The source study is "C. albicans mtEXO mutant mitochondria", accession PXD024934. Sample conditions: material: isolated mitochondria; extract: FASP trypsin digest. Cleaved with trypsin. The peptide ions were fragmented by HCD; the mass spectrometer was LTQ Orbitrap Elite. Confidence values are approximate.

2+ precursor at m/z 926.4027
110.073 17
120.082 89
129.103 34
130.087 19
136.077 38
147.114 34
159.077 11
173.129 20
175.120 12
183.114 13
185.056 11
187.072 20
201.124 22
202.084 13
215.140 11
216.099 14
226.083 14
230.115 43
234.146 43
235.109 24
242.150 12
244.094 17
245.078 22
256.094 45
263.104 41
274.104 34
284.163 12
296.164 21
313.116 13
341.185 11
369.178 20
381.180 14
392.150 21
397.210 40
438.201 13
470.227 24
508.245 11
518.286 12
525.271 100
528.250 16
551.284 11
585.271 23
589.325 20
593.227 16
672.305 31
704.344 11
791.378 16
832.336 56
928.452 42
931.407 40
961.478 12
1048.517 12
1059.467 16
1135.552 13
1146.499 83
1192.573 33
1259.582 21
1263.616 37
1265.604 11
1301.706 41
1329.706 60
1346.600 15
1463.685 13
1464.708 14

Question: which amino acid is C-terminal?
K, lysine.

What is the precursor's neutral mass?
The expression (m/z − 1.00728) × 2 evaluates to 1850.791 Da.

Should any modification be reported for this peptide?
Yep: carbamidomethylation on C10.

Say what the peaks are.
147.114 = y1; 234.146 = y2; 397.210 = y3; 528.250 = y4; 585.271 = y5; 672.305 = y6; 832.336 = y7; 931.407 = y8; 1059.467 = y9; 1146.499 = y10; 1259.582 = y11; 263.104 = b2; 392.150 = b3; 593.227 = b5; 129.103 = y1-H2O; 130.087 = y1-NH3; 235.109 = a2; 173.129 = internal SL-CO; 183.114 = internal SL-H2O; 201.124 = internal SL; 202.084 = internal NS; 216.099 = internal SQ; 226.083 = internal EN-H2O; 244.094 = internal EN; 245.078 = internal DE; 120.082 = immonium F; 136.077 = immonium Y

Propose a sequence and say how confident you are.
FDENSLSQVC[+57.0215]SGMYSK
Estimated confidence: very strong